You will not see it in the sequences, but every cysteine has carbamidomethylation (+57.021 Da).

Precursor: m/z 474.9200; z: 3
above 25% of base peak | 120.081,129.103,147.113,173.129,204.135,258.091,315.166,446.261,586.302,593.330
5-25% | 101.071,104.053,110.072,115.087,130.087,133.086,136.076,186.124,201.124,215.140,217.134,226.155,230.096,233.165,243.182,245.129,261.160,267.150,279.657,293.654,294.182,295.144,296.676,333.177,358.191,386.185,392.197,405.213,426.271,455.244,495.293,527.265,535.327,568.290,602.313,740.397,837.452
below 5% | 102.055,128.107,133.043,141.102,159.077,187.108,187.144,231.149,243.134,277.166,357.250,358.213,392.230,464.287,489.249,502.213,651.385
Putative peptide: SLKPCPFFLEGK
ID confidence: firm, 99%
Molecular formula: C67H103N15O17S
Monoisotopic mass: 1421.7377 Da
Error: +0.3 ppm
Explained intensity: 78%
Bond coverage: 9 of 11
Source protein: Zinc finger CCCH-type with G patch domain-containing protein (Zgpat, Q8VDM1)
Taxon: Mus musculus
Residues the ladder does not order: S1-L2, K3-P4
Annotation: imm(E) at 102.055; imm(F) at 120.081; y1-H2O at 129.103; y1-NH3 at 130.087; imm(C(cam)) at 133.043; y1 at 147.113; a2 at 173.129; y2-H2O at 186.124; y2-NH3 at 187.108; b2 at 201.124; y2 at 204.135; internal LE-CO at 215.140; internal PF-CO at 217.134; internal KP at 226.155; internal PC-CO at 230.096; internal FL-CO at 233.165; internal LE at 243.134; internal PF at 245.129; internal PC at 258.091; internal FL at 261.160; internal FF-CO at 267.150; b5++ at 293.654; internal FF at 295.144; y3-H2O at 315.166; y3 at 333.177; internal KPC at 386.185; internal PFF at 392.197; b4 at 426.271; y4 at 446.261; b8++ at 489.249; internal PCPF at 502.213; b5-H2O at 568.290; b5 at 586.302; y5 at 593.330; y6 at 740.397; y7 at 837.452

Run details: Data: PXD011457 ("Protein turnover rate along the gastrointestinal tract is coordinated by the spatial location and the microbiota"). The material is from Mus musculus. Conditions of this sample: fraction: SAX fraction pH 11. Protein digestion was performed with trypsin. Fragmentation: HCD.